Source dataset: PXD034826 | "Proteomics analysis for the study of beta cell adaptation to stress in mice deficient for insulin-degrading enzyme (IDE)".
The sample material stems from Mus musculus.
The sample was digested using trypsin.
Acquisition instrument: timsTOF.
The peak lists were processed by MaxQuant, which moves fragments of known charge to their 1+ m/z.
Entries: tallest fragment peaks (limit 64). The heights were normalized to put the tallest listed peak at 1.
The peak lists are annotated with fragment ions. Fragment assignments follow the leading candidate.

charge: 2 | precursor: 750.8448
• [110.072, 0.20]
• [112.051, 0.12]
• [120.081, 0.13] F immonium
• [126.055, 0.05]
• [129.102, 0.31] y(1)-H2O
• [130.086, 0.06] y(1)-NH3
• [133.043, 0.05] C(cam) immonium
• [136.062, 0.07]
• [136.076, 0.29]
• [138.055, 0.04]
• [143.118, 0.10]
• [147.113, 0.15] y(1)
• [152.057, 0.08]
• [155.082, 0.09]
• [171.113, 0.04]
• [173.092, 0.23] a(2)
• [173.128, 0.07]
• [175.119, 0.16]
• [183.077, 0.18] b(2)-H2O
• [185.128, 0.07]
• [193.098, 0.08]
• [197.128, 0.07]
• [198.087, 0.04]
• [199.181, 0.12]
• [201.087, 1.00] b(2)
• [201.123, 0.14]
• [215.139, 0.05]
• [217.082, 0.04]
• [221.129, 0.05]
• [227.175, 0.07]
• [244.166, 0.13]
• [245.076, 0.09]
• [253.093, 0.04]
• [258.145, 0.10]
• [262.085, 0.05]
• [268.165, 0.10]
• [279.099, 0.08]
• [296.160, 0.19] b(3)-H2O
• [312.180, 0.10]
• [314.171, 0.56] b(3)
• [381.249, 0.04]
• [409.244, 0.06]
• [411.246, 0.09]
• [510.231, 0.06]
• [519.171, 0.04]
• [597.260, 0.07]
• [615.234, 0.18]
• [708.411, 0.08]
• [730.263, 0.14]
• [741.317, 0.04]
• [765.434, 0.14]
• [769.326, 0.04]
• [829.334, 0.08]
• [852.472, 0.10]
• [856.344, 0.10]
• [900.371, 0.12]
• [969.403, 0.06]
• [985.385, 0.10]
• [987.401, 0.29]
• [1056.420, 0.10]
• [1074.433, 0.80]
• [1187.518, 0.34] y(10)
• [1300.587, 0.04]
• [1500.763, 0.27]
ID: EALATNC[+57.0215]LFSSC[+57.0215]K
Certainty: 90%
Modified residues: carbamidomethylation on C7 and carbamidomethylation on C12; Theoretical neutral mass: 1499.6749 Da; Backbone bonds with an ion: 3 of 12; Organism: Mus musculus; Residues the ladder does not order: E1-A2, A4-C12